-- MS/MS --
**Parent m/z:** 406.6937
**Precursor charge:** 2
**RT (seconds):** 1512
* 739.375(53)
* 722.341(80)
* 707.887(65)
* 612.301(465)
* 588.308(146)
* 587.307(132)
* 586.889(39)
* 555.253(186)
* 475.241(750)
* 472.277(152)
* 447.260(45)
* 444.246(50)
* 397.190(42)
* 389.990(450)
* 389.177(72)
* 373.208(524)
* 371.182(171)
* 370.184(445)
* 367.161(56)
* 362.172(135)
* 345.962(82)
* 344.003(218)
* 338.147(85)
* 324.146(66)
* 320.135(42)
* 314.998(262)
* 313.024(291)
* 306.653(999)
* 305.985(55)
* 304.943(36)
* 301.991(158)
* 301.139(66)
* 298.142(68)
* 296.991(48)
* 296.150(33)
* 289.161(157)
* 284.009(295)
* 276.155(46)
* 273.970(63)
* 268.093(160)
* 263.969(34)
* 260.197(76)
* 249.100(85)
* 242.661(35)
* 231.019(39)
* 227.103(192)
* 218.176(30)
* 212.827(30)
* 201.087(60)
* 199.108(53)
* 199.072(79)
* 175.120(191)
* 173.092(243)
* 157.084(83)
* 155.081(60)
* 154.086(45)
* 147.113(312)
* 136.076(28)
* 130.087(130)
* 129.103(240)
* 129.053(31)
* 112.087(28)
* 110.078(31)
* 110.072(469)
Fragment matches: 110.072 is H immonium | 112.087 is R-NH3 immonium | 173.092 is a2 | 175.120 is y1 | 201.087 is b2 | 289.161 is y2 | 298.142 is y4-NH3²⁺ | 306.653 is y4²⁺ | 320.135 is b3-H2O | 338.147 is b3 | 362.172 is y5-H2O²⁺ | 475.241 is y3 | 612.301 is y4
Best hit: AEHWNR
Estimated confidence: 0.95
Other contenders: none
Formula: C35H49N13O10
Calculated monoisotopic mass: 811.3725 Da
Matched intensity: 37%
Cleavages seen: 4 of 5
From protein: Nuclear pore complex protein Nup98-Nup96 (NUP98, P52948)
Precursor neutral mass: 811.373 Da

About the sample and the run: The biological material was derived from Homo sapiens. Proteolysis: trypsin. Fragmentation = HCD.